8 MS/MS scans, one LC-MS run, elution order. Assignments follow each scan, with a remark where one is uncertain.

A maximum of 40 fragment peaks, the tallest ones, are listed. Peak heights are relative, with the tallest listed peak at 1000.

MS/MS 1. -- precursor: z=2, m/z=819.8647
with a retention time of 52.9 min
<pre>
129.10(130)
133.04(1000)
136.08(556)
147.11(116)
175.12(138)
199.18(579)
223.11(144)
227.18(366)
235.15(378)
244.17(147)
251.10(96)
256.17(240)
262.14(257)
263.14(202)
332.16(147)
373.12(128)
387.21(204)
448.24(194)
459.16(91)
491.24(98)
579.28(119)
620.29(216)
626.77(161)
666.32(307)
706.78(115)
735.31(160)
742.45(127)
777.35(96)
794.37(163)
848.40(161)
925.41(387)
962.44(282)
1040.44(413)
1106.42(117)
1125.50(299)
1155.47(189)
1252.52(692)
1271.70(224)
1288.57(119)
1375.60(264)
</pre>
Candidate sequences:
- LLC[Carbamidomethyl]PDN[Deamidated]MQSMSVDK (0.99)
Formula: C66H111N17O25S3
Calculated mass: 1637.7099 Da
Matched intensity: 58%
Protein match: Serotransferrin (LOC113916747, A0A6J2CBT6)
Measured neutral mass: 1637.715 Da
Fragment matches:
129.10: y1-H2O
133.04: imm C(cam)
147.11: y1
199.18: a2
227.18: b2
262.14: y2
373.12: int(C[Carbamidomethyl]PD)
387.21: b3
448.24: y4
459.16: int(PDN[Deamidated]M)
579.28: y5
626.77: y11++
666.32: y6
706.78: y12++
777.35: y7-NH3
794.37: y7
925.41: y8
1040.44: y9
1155.47: y10
1252.52: y11

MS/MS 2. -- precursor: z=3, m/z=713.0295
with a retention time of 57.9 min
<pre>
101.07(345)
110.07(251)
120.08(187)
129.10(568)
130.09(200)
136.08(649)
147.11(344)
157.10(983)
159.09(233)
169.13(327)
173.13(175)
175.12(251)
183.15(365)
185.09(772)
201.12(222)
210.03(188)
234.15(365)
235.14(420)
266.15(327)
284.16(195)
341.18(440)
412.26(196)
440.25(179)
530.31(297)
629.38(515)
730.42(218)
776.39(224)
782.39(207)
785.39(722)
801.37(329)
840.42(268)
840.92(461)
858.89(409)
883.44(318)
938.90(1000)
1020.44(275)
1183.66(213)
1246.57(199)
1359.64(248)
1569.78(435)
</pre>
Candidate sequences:
- SPVGVQPILN[Ammonia-loss]EHTFC[Carbamidomethyl]AGLSK (0.70)
- other (0.30)
Measured neutral mass: 2136.067 Da
Fragment matches:
101.07: imm Q
110.07: imm H
120.08: imm F
129.10: y1-H2O
130.09: y1-NH3
147.11: y1
157.10: a2
173.13: int(LS-CO)
185.09: b2
201.12: int(LS)
234.15: y2
266.15: b3-H2O
284.16: b3
341.18: b4
412.26: a5
440.25: b5
776.39: y14-H2O++
782.39: y7
785.39: y14++
840.42: y15-H2O++
840.92: y15-NH3++
883.44: y8
1359.64: y12
1569.78: y14

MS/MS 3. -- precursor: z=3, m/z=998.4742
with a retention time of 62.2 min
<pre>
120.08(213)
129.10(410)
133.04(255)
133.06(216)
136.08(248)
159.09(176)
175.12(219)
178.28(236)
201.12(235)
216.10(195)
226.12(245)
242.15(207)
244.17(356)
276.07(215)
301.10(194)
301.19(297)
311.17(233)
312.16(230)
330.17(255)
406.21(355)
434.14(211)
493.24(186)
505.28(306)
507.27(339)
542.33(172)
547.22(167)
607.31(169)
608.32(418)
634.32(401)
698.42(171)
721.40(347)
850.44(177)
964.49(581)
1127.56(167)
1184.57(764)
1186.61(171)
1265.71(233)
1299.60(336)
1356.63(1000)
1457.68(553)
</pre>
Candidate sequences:
- ASC[Carbamidomethyl]DLDKPPPNVELTGN[Deamidated]GYNELTGQFR (0.99)
Formula: C128H197N35O46S
Calculated mass: 2992.3873 Da
Matched intensity: 65%
Protein match: Complement component C7 (C7, A0A6J2E426)
Measured neutral mass: 2992.401 Da
Fragment matches:
120.08: imm F
133.04: imm C(cam)
136.08: imm Y
175.12: y1
276.07: int(C[Carbamidomethyl]D)
301.10: b3-H2O
311.17: int(PNV)
406.21: int(PPPN)
434.14: b4
505.28: int(PPPNV)
507.27: y4
547.22: b5
608.32: y5
634.32: int(PPPNVE)
721.40: y6
850.44: y7
964.49: y8
1127.56: y9
1184.57: y10
1299.60: y11
1356.63: y12
1457.68: y13

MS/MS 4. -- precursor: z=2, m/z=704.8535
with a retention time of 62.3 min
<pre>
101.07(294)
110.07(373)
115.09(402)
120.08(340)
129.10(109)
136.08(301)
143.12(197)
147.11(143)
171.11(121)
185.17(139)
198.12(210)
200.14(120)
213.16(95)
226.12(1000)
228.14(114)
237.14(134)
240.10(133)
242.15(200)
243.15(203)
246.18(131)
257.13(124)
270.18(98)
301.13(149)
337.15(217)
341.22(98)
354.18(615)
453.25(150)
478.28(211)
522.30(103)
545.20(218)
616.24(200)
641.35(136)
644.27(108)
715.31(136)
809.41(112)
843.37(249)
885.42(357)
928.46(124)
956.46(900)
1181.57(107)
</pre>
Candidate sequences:
- PQQVFSAEFEVK (0.90)
Formula: C65H97N15O20
Calculated mass: 1407.7034 Da
Matched intensity: 41%
Measured neutral mass: 1407.692 Da
Fragment matches:
101.07: imm Q
120.08: imm F
129.10: y1-H2O
147.11: y1
198.12: a2
200.14: int(QV-CO)
226.12: b2
228.14: int(QV)
246.18: y2
257.13: int(QQ)
337.15: b3-NH3
354.18: b3
453.25: b4
522.30: y4
809.41: y7

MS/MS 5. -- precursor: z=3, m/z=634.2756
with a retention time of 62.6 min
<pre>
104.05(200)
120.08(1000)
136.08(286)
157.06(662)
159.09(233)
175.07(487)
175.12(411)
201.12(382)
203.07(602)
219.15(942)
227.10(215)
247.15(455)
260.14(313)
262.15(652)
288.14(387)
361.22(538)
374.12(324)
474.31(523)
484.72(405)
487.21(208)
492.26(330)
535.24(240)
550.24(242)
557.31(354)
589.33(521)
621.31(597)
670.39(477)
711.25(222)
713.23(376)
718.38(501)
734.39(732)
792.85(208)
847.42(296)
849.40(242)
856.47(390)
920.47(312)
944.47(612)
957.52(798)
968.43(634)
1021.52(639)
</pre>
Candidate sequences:
- SDLDEEIMPEEDIVSR, carrying an aluminium ion in place of three protons (+23.958 Da) at an undetermined site (0.90)
Protein match: Complement C3 (C3, A0A6J2C6Z1)
Measured neutral mass: 1899.805 Da
Fragment matches:
104.05: imm M
175.07: a2
175.12: y1
203.07: b2
262.15: y2
361.22: y3
374.12: int(EED)
474.31: y4
487.21: int(EEDI)
589.33: y5
713.23: b6
718.38: y6
847.42: y7
944.47: y8

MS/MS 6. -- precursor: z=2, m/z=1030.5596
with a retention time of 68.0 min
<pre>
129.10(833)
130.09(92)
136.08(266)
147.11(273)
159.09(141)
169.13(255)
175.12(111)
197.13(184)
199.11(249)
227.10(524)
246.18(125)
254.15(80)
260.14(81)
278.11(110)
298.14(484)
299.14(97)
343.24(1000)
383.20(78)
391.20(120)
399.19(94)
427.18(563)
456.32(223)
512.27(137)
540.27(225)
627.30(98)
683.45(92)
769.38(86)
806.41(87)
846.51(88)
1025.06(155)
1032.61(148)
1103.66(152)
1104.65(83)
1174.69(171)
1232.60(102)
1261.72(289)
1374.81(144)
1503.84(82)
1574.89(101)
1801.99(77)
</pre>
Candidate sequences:
- MKPEAELSAASVYNLLPVK (0.99)
Formula: C93H154N22O28S
Calculated mass: 2059.1024 Da
Matched intensity: 84%
Protein match: Alpha-2-macroglobulin (LOC113922167, A0A6J2D0A8)
Measured neutral mass: 2059.105 Da
Fragment matches:
129.10: y1-H2O
130.09: y1-NH3
136.08: imm Y
147.11: y1
169.13: int(PV-CO)
197.13: int(PV)
199.11: int(PE-CO)
227.10: int(PE)
246.18: y2
260.14: b2
278.11: int(YN)
298.14: int(PEA)
343.24: y3
391.20: int(YNL)
427.18: int(PEAE)
456.32: y4
540.27: int(PEAEL)
627.30: int(PEAELS)
683.45: y6
846.51: y7
1032.61: y9
1103.66: y10
1174.69: y11
1261.72: y12
1374.81: y13
1503.84: y14
1574.89: y15

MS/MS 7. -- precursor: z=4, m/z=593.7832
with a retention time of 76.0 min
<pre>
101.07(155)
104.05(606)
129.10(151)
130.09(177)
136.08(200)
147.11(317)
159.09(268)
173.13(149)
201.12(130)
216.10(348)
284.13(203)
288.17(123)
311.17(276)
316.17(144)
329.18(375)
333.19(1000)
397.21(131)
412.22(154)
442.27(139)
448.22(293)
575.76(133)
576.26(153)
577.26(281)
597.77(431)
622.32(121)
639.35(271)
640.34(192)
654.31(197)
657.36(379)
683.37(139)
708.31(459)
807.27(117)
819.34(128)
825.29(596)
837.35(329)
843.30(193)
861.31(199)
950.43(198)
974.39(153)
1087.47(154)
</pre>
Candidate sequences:
- ISQLTNMGPTELLIEMEDWK, carrying an aluminium ion in place of three protons (+23.958 Da) at an undetermined site (0.90)
Protein match: Fibrinogen beta chain (FGB, A0A6J2DE39)
Measured neutral mass: 2371.104 Da
Fragment matches:
101.07: imm Q
104.05: imm M
129.10: y1-H2O
130.09: y1-NH3
147.11: y1
159.09: imm W
173.13: a2
201.12: b2
216.10: y3-NH3++
311.17: b3-H2O
316.17: y2-NH3
329.18: b3
333.19: y2
442.27: b4
448.22: y3
577.26: y4
639.35: b6-H2O
640.34: b6-NH3
657.36: b6
708.31: y5
843.30: y6-H2O
861.31: y6
974.39: y7
1087.47: y8

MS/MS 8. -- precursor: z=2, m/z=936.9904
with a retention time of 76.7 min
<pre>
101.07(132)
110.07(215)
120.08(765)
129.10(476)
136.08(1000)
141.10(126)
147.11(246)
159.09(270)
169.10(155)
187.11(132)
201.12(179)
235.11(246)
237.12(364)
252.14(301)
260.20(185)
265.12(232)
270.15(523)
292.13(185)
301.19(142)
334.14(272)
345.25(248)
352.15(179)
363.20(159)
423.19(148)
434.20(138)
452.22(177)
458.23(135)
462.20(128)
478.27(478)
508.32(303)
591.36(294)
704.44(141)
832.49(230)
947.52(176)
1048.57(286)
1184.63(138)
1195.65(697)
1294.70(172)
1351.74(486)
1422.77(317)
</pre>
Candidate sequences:
- VSTYAGVFTDQLLSMLK (0.99)
Formula: C85H137N19O26S
Calculated mass: 1871.9703 Da
Matched intensity: 78%
Protein match: Apolipoprotein C-II (APOC2, A0A6J2F1S5)
Measured neutral mass: 1871.966 Da
Fragment matches:
101.07: imm Q
120.08: imm F
129.10: y1-H2O
136.08: imm Y
147.11: y1
169.10: b2-H2O
187.11: b2
201.12: int(LS)
235.11: int(YA)
237.12: int(TY-CO)
260.20: y2
265.12: int(TY)
270.15: b3-H2O
292.13: int(YAG)
334.14: int(STY-H2O)
352.15: int(STY)
423.19: int(STYA)
478.27: y4
591.36: y5
704.44: y6
832.49: y7
947.52: y8
1048.57: y9
1195.65: y10
1294.70: y11
1351.74: y12
1422.77: y13

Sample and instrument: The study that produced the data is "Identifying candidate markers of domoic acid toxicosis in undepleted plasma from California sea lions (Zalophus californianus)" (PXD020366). The sample was taken from Zalophus californianus. The sample: material: plasma, undepleted. Enzyme: trypsin. Note that the instrument was Orbitrap Fusion Lumos.